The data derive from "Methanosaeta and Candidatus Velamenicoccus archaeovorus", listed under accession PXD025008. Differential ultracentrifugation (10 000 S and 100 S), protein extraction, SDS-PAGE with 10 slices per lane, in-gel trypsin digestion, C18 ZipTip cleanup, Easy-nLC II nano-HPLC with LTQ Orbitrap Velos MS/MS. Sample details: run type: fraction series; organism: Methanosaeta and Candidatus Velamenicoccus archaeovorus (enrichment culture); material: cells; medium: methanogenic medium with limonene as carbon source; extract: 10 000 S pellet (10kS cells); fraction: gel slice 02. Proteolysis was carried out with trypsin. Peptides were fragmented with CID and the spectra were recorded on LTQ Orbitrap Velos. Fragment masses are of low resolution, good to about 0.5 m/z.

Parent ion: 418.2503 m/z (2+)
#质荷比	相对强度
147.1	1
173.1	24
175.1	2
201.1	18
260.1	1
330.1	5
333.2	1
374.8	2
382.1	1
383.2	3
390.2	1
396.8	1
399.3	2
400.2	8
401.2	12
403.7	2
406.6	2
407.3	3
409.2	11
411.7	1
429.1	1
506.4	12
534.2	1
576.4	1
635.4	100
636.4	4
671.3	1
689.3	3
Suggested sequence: SLEVFLK
Conf.: 99%
Lower-ranked matches: none in contention
PTMs: none; Calculated mass: 834.4851 Da; Explained intensity: 85%; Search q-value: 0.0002; Measured neutral mass: 834.486 Da; Order taken from the database: S1-L2, F5-L6
Labelled peaks: 147.1 (y1 +K), 407.3 (y3 +FL), 506.4 (y4 +V), 635.4 (y5 +E), 201.1 (b2 +SL), 330.1 (b3 +E), 689.3 (b6 +VFL), 173.1 (a2), 401.2 (a4), 409.2 (precursor-H2O²⁺), 636.4 (y5 13C)